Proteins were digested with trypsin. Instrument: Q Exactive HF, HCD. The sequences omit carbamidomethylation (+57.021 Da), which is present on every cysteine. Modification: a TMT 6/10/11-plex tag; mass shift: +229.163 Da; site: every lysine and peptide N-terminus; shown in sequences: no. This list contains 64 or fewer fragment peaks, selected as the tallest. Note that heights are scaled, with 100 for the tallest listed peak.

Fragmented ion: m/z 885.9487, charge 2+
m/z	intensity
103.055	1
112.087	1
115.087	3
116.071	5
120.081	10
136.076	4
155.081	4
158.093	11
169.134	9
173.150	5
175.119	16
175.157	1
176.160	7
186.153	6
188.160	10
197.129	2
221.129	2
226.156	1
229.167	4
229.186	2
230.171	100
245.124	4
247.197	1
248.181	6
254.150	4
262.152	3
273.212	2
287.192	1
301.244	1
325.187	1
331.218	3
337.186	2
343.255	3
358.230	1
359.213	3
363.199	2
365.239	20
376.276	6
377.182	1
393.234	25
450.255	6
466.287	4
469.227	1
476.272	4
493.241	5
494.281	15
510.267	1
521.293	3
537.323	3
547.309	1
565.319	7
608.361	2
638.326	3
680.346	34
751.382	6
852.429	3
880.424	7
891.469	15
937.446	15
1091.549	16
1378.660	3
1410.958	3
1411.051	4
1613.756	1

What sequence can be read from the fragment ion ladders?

The neutral mass is 1769.883 Da for the 2+ precursor at m/z 885.9487.

In the y series, reading runs from the C-terminus and begins at water plus a proton (19.018):
y1 175.119: +156.101 = R
y2 262.152: +87.033 = S
y3 363.199: +101.047 = T
y4 510.267: +147.068 = F
y 638.326: +128.059 = a gap that may be Q, or A + G (this step gives no order)
y 891.469: +253.143 = a gap that may be P + R (this step gives no order)
y 1091.549: +200.080 = a gap that may be A + E (this step gives no order)
y 1378.660: +287.111 = a gap that may be T + W (this step gives no order)
Last y ion to whole peptide (MH+): 392.23 = Y with the terminal +229.16

Beginning at a proton (1.007), read the b ions from the N-terminus:
b1 393.234: +392.227 = Y with the terminal +229.16
b2 494.281: +101.047 = T
b3 565.319: +71.038 = A
b4 680.346: +115.027 = D
b5 751.382: +71.036 = A
b6 880.424: +129.042 = E
b7 937.446: +57.022 = G

Given the precursor mass, the b ion at 937.446 and the y ion at 638.326 break bonds that are 196.13 apart: a gap that may be P + V (this step gives no order)

Reading, N- to C-terminus: YTADAEG{196.13}{128.059}FTSR (unresolved stretches are given as masses).

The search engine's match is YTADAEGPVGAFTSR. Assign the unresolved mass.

PV accounts for the 196.13 gap (calc. 196.121).
GA accounts for the 128.059 gap (calc. 128.059).
Peptide mass: 1769.879 Da (calculated).

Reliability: 99%
Interpreted peaks:
ion	m/z
y1	175.119
y2	262.152
y3	363.199
y4	510.267
y6	638.326
y9	891.469
y11	1091.549
y14	1378.660
b1	393.234
b2	494.281
b3	565.319
b4	680.346
b5	751.382
b6	880.424
b7	937.446
y1-NH3	158.093
y2-NH3	245.124
y4-NH3	493.241
b2-H2O	476.272
b3-H2O	547.309
a1	365.239
a2	466.287
a3	537.323
a6	852.429
internal GP	155.081
internal PV-CO	169.134
internal PV	197.129
internal GPV	254.150
internal PVGA	325.187
internal GAFT	377.182
immonium R-NH3	112.087
immonium F	120.081
immonium Y	136.076
intact tag	230.171